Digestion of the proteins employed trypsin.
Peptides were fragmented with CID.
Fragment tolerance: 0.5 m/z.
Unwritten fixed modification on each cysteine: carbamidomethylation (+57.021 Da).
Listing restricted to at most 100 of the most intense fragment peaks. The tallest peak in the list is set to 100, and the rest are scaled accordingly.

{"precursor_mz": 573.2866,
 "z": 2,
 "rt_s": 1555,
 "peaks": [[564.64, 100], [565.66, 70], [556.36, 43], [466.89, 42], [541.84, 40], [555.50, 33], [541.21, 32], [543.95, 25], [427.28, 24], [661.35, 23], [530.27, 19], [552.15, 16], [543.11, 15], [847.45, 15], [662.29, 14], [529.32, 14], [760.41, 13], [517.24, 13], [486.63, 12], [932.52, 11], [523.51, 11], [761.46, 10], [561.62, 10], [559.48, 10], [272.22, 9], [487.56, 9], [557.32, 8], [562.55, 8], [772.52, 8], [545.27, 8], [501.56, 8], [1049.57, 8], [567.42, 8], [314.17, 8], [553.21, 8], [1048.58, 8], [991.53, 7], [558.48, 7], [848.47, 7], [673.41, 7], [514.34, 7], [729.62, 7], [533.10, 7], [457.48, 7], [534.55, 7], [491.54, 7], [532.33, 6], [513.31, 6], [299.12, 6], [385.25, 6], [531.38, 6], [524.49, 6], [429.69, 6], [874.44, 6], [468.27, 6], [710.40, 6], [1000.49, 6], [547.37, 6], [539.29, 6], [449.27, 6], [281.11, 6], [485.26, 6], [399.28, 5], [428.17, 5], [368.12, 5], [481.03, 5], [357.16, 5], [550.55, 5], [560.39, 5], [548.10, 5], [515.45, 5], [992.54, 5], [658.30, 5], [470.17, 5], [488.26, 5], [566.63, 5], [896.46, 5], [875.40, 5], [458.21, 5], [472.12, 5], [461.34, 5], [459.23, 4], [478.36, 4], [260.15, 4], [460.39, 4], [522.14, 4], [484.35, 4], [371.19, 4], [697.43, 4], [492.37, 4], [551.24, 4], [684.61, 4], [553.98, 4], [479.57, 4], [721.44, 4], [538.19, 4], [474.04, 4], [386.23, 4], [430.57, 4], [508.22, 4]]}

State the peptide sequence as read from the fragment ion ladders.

Precursor neutral mass is 1144.559 Da (m/z 573.2866, charge state 2+).

y ions, from the C-terminus, starting at water plus a proton (19.018):
y2 272.22: +253.20 = a gap that fits P + R (order open)
y3 385.25: +113.03 = L/I
y4 532.33: +147.08 = a mass that would fit F, or M(+15.99)
y5 661.35: +129.02 = E
y6 760.41: +99.06 = V
y7 847.45: +87.04 = S
y9 991.53: +144.08 = a gap that fits G + S (order open)
y10 1048.58: +57.05 = G
Remaining mass between the last y ion and MH+: 96.99 = P

b ladder from the N-terminus, baseline proton = 1.007:
b 299.12: +298.11 = a gap, left open
b 485.26: +186.14 = a gap that fits W, or A + D, or E + G, or S + V (order open)
b 874.44: +389.18 = a gap, left open
Remaining mass between the last b ion and MH+ - H2O: 253.12 = a gap that fits P + R (order open)

Sequence with mass gaps: PG<gap 144.08>SVE<gap 147.08>L<gap 253.20>. Any L could be I.

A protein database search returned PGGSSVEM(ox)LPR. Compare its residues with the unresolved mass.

- GS: calculated 144.053, observed 144.08
- M(ox): calculated 147.035, observed 147.08
- PR: calculated 253.154, observed 253.20
The whole peptide comes to 1144.555 Da, against 1144.559 measured.

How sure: very strong, 99%
Assignments: [(564.64, "precursor-H2O++"), (661.35, "y5"), (847.45, "y7"), (760.41, "y6"), (272.22, "y2"), (1048.58, "y10"), (991.53, "y9"), (848.47, "y7 M+1"), (532.33, "y4"), (299.12, "b4"), (385.25, "y3"), (874.44, "b9"), (281.11, "b4-H2O"), (485.26, "b6"), (992.54, "y9 M+1")]